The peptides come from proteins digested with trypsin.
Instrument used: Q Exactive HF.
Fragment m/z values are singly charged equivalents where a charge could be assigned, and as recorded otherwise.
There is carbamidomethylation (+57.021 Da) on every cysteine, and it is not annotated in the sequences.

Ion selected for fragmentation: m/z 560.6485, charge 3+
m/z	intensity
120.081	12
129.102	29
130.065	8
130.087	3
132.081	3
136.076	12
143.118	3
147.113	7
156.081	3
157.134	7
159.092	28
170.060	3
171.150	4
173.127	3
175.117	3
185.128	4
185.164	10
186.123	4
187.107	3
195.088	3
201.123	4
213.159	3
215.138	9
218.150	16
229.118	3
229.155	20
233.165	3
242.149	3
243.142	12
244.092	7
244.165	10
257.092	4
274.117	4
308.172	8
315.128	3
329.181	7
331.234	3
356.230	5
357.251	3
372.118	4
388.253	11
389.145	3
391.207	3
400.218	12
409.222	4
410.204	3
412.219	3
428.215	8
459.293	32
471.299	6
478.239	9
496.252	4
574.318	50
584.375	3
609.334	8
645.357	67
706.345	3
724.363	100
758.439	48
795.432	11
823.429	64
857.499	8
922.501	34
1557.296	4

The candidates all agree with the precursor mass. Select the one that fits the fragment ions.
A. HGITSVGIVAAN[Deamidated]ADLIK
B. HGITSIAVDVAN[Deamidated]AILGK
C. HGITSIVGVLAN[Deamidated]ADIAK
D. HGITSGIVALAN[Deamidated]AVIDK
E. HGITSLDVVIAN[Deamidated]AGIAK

HGITSLDVVIAN[Deamidated]AGIAK, candidate E. Matched b and y ions: 5 for A, 6 for B, 8 for C, 5 for D and 17 for E.

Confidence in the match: near certain
Fragment ions: y1-H2O at 129.102, y1-NH3 at 130.087, y1 at 147.113, int(IA-CO) at 157.134, int(IA) at 185.128, int(VI-CO) at 185.164, b2 at 195.088, y2-NH3 at 201.123, int(VI) at 213.159, int(IT) at 215.138, y2 at 218.150, int(LD) at 229.118, int(AGI) at 242.149, int(N[Deamidated]AG) at 244.092, b3 at 308.172, int(AN[Deamidated]AG) at 315.128, y3 at 331.234, y4 at 388.253, b4-H2O at 391.207, b4 at 409.222, b8++ at 412.219, y5 at 459.293, b5-H2O at 478.239, b5 at 496.252, y6 at 574.318, b6 at 609.334, y7 at 645.357, b7-H2O at 706.345, b7 at 724.363, y8 at 758.439, a8 at 795.432, b8 at 823.429, b9 at 922.501